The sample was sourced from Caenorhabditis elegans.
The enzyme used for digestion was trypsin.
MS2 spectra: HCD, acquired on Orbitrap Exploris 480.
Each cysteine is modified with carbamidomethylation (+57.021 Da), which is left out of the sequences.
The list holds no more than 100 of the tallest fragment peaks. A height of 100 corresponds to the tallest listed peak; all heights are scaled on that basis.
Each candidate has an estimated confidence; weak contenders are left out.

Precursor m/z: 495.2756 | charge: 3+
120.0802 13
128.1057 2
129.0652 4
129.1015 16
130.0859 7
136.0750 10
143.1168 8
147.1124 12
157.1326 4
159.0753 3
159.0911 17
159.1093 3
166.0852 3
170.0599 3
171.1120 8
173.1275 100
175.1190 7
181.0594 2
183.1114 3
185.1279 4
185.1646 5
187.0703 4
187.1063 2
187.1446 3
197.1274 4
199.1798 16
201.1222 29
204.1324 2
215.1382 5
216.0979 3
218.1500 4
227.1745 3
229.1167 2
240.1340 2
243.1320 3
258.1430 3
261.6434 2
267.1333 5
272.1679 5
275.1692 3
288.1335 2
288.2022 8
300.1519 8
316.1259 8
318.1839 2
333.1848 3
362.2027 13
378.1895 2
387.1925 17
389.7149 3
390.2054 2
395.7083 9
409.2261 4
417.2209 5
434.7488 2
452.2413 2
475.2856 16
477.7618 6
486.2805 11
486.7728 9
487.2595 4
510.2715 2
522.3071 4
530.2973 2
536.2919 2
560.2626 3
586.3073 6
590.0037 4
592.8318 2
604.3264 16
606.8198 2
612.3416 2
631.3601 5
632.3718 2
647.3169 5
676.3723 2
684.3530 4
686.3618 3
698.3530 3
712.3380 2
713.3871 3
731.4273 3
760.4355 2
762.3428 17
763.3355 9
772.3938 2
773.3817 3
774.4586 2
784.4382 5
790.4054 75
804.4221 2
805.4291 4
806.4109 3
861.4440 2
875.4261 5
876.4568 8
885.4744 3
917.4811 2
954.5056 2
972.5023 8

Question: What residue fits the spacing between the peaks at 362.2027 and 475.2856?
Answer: For a gap of 113.0829, the match is leucine or isoleucine (L/I), with residue mass 113.0841.

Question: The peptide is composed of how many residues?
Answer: Its length is 14 residues.

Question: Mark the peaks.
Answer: 129.1015 (y1-H2O); 130.0859 (y1-NH3); 143.1168 (a2); 147.1124 (y1); 171.1120 (b2); 300.1519 (b3); 362.2027 (y3); 475.2856 (y4); 536.2919 (y10++); 592.8318 (y11++); 612.3416 (y5); 713.3871 (y6); 784.4382 (y7); 885.4744 (y8); 954.5056 (y9-H2O); 972.5023 (y9)

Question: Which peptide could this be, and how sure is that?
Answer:
1. LGEIVSTATHLQSK, probability 95%

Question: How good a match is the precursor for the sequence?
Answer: The calculated m/z equals 495.2753; accordingly, the error equals +0.5 ppm.

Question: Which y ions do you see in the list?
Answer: y1, y3, y4, y5, y6, y7, y8, y9, y10 and y11.